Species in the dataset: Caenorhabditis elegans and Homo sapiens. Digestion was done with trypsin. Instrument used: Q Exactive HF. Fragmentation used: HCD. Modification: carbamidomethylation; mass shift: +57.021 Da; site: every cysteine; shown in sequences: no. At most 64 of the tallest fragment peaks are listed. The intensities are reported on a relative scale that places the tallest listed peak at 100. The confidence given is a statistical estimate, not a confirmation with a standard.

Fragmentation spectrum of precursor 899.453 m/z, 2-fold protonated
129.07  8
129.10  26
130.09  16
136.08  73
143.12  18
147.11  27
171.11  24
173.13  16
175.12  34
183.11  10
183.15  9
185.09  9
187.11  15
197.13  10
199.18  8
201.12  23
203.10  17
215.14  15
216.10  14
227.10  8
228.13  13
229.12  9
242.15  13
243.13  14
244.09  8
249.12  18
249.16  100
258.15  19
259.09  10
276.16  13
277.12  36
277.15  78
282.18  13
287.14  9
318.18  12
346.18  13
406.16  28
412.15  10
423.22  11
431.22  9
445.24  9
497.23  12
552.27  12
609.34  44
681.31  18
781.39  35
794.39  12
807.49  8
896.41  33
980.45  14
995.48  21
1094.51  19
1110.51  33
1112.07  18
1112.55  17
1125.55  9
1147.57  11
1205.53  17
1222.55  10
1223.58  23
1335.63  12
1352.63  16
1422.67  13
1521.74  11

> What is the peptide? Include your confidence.
YIVSLQNGEIEEFEK
Posterior probability: 99%

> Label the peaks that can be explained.
147.11 y1 | 423.22 y3 | 552.27 y4 | 681.31 y5 | 794.39 y6 | 980.45 y8 | 1094.51 y9 | 1222.55 y10 | 1335.63 y11 | 1422.67 y12 | 1521.74 y13 | 277.15 b2 | 129.10 y1-H2O | 130.09 y1-NH3 | 258.15 y2-H2O | 1205.53 y10-NH3 | 445.24 b4-H2O | 249.16 a2 | 406.16 int. EEF | 136.08 immonium Y
Probably co-isolated: AVFEELDVDGDGYITR/2 at m/z 899.93, with 171.11 b2 | 175.12 y1 | 318.18 b3 | 609.34 y5 | 781.39 y7 | 896.41 y8 | 995.48 y9 | 1110.51 y10 | 1352.63 y12